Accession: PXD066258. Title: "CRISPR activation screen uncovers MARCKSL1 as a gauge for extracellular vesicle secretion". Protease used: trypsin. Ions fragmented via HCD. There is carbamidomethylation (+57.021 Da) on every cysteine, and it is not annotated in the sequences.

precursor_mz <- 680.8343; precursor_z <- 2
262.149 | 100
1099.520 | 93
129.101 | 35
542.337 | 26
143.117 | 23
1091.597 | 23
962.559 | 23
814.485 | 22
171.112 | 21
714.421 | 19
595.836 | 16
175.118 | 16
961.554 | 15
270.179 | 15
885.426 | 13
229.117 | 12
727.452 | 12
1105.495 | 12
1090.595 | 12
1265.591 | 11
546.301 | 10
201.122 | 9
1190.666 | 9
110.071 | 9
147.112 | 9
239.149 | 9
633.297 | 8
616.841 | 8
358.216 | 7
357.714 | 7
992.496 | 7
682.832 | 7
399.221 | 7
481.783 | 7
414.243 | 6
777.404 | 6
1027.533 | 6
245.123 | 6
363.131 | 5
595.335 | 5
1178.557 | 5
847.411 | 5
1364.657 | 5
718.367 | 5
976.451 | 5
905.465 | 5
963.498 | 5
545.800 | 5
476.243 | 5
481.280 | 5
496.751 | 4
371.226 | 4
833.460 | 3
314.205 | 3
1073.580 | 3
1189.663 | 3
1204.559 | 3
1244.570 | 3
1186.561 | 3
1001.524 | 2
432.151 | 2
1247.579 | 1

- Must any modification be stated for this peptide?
  The answer is no.

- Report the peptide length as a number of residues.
  Its length is 11 residues.

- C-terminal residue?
  Arginine, symbol R.

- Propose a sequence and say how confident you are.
  VREEEIEVDSR
Match confidence: high, 99%

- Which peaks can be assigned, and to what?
  175.118 (y1) | 262.149 (y2) | 476.243 (y4) | 718.367 (y6) | 847.411 (y7) | 976.451 (y8) | 1105.495 (y9) | 885.426 (b7) | 1099.520 (b9) | 1186.561 (b10) | 245.123 (y2-NH3) | 1244.570 (y10-NH3) | 239.149 (b2-NH3)

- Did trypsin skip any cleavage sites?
  1, namely after R2.

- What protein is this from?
  Nucleolar and coiled-body phosphoprotein 1 (NOLC1, Q14978), residues 628 to 638.

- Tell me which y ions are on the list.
  y1, y2, y4, y6, y7, y8 and y9.